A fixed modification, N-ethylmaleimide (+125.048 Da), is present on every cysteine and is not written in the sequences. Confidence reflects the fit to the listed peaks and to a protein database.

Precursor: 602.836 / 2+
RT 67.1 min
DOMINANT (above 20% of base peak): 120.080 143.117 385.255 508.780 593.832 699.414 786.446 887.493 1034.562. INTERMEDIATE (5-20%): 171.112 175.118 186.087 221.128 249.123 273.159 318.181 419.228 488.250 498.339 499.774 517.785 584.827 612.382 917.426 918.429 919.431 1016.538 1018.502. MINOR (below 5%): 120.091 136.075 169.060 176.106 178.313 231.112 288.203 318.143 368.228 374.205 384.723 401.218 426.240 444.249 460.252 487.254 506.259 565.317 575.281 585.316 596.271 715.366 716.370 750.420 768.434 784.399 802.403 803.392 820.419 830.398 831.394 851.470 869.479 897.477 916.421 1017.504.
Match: GLFTSSNLPLR, secure, 99%
Mods: none | Formula: C54H89N15O16 | Share of listed intensity explained: 82% | Bond coverage: 9 of 10 | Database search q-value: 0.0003 | Observed mass: 1203.657 Da | Order taken from the database: G1-L2
Explained peaks: 175.12 [y1], 288.20 [y2], 385.26 [y3], 498.34 [y4], 612.38 [y5], 699.41 [y6], 786.45 [y7], 887.49 [y8], 444.25 [y8 2+], 1034.56 [y9], 517.79 [y9 2+], 171.11 [b2], 318.18 [b3], 419.23 [b4], 506.26 [b5], 820.42 [b8], 368.23 [y3-NH3], 768.43 [y7-H2O], 384.72 [y7-H2O 2+], 869.48 [y8-H2O], 508.78 [y9-H2O 2+], 565.32 [y10-H2O 2+], 401.22 [b4-H2O], 488.25 [b5-H2O], 575.28 [b6-H2O], 802.40 [b8-H2O], 803.39 [b8-NH3], 143.12 [a2], 593.83 [precursor-H2O 2+], 221.13 [FT-CO internal], 231.11 [FT-H2O internal], 249.12 [FT internal], 120.08 [imm(F)]

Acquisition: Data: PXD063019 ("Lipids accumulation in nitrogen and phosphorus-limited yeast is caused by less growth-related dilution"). The study's record names Yarrowia lipolytica and Rhodotorula toruloides. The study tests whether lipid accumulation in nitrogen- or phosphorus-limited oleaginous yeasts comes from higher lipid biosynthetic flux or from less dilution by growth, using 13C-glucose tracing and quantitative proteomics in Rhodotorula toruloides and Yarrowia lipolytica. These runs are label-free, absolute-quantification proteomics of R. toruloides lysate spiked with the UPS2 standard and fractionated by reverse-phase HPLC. Cleaved with trypsin. Fragmentation was done with HCD.